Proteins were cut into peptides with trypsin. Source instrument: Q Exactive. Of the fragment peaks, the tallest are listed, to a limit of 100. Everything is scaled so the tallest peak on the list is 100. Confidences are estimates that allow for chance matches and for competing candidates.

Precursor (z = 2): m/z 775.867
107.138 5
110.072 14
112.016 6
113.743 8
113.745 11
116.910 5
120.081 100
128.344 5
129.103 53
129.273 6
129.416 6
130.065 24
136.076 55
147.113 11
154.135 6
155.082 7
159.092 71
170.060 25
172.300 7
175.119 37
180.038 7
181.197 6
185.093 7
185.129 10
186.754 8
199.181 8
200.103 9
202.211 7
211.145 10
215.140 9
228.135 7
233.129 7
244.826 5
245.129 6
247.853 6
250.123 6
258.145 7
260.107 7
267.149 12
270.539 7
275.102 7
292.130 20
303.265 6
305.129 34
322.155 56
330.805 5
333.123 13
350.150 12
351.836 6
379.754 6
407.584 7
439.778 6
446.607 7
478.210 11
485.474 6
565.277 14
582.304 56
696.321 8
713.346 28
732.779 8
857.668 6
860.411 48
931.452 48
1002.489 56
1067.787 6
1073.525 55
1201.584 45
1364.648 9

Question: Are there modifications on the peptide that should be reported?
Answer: Modifications to report: none.

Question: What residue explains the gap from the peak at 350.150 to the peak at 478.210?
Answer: The step is 128.060; glutamine (Q) has residue mass 128.059 and matches it.

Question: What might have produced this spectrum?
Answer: WYQAAAFMPFYR
ID confidence: 99%

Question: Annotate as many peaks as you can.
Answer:
| m/z | ion |
|---|---|
| 120.08 | F immonium |
| 136.08 | Y immonium |
| 159.09 | W immonium |
| 175.12 | y1 |
| 200.10 | QA internal |
| 245.13 | PF internal |
| 292.13 | YQ internal |
| 322.16 | a2 |
| 350.15 | b2 |
| 478.21 | b3 |
| 565.28 | y4-NH3 |
| 582.30 | y4 |
| 696.32 | y5-NH3 |
| 713.35 | y5 |
| 860.41 | y6 |
| 931.45 | y7 |
| 1002.49 | y8 |
| 1073.53 | y9 |
| 1201.58 | y10 |
| 1364.65 | y11 |